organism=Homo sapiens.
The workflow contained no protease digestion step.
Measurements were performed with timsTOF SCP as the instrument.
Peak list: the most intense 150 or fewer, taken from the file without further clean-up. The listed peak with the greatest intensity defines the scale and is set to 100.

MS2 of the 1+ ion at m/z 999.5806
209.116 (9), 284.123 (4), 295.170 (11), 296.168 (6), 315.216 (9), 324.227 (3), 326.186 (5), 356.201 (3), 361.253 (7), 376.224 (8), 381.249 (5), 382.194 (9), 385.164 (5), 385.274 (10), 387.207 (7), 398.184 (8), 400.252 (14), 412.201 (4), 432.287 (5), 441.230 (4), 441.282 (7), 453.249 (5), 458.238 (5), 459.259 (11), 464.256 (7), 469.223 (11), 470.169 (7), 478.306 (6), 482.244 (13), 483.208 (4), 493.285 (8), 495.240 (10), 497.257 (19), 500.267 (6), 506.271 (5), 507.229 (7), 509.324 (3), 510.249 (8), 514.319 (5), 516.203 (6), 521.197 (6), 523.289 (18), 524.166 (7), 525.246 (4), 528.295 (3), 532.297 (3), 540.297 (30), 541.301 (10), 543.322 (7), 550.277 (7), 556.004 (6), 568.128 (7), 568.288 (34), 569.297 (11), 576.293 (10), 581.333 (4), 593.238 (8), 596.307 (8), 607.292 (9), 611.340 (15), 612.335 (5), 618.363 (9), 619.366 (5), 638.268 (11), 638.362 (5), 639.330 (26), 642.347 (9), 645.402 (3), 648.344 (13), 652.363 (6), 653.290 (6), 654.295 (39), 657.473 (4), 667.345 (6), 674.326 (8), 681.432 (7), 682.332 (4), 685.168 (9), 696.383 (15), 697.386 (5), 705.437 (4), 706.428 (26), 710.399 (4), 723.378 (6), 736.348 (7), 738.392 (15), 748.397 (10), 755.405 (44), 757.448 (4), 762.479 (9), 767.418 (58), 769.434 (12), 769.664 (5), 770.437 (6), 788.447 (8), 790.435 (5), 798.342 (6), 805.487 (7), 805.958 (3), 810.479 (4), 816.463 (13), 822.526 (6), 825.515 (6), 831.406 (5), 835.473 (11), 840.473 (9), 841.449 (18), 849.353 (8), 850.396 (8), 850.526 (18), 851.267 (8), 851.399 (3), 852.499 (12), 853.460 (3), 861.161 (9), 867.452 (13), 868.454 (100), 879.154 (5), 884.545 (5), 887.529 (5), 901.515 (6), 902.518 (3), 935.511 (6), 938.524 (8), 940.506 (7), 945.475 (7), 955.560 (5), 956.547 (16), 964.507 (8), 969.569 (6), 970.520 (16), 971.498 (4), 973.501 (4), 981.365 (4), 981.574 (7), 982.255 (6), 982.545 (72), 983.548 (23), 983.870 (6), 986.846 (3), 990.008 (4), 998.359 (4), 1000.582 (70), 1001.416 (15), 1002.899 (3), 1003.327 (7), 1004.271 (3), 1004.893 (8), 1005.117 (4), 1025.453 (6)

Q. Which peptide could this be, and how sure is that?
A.
- APWGGVAKTL | 0.98

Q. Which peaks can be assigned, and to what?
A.
m/z 361.253: y3+
m/z 432.287: y4+
m/z 645.402: y7+
m/z 412.201: b4+
m/z 469.223: b5+
m/z 568.288: b6+
m/z 639.330: b7+
m/z 767.418: b8+
m/z 868.454: b9+
m/z 514.319: y5-NH3+
m/z 550.277: b6-H2O+
m/z 441.230: a5+
m/z 540.297: a6+
m/z 611.340: a7+
m/z 840.473: a9+
m/z 981.574: precursor-H2O+
m/z 982.545: precursor-NH3+
m/z 398.184: int(PWGG)
m/z 400.252: int(VAKT)
m/z 497.257: int(PWGGV)
m/z 541.301: a6+ 13C
m/z 569.297: b6+ 13C
m/z 612.335: a7+ 13C
m/z 983.548: precursor-NH3+ 13C

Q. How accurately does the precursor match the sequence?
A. The calculated m/z comes out at 999.5622, for an error of +18.4 ppm.

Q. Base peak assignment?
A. The m/z 868.454 peak is b9+, meaning the first 9 residues (APWGGVAKT), charge 1+.